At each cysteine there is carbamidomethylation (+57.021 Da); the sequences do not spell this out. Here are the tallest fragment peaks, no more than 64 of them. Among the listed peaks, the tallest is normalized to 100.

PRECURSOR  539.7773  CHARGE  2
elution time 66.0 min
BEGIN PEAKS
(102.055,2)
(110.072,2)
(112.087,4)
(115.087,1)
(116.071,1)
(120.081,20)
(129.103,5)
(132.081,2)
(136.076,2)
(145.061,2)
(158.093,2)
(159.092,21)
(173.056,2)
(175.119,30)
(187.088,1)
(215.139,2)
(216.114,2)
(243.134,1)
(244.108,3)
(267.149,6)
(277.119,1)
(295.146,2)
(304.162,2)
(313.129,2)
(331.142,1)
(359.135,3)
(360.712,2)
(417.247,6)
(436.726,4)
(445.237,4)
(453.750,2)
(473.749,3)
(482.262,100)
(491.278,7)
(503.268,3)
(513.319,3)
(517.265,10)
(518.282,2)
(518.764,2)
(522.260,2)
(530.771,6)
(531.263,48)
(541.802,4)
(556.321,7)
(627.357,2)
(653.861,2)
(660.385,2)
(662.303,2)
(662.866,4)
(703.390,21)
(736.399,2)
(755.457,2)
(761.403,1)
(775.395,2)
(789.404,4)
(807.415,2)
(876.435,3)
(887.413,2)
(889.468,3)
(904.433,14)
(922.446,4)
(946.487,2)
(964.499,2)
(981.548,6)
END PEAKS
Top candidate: DGWFRIER - 0.50; DGWFRLER - 0.50
Leucine and isoleucine cannot be told apart here.
Labelled peaks for the leading candidate:
102.06: imm. E
112.09: imm. R-NH3
120.08: imm. F
145.06: a2+
158.09: y1-NH3+
159.09: imm. W
173.06: b2+
175.12: y1+
215.14: internal IE-CO
216.11: internal GW-CO
243.13: internal IE
244.11: internal GW
304.16: y2+
331.14: a3+
359.14: b3+
360.71: y5++
417.25: y3+
445.24: y6-NH3++
453.75: y6++
473.75: y7-NH3++
482.26: y7++
530.77: p-H2O++
531.26: p-NH3++
556.32: y4-NH3+
662.30: b5+
703.39: y5-NH3+
775.40: b6+
876.44: a7+
887.41: b7-NH3+
889.47: y6-NH3+
904.43: b7+
946.49: y7-NH3+

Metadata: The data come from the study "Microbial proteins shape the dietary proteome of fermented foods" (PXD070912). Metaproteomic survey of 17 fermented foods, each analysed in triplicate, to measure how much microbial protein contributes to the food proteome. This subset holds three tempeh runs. Conditions of this sample: material: tempeh; extract: SDS lysate, S-Trap tryptic peptides. Proteins were proteolysed with trypsin. The peptide ions were fragmented by HCD; the mass spectrometer was Orbitrap Exploris 480.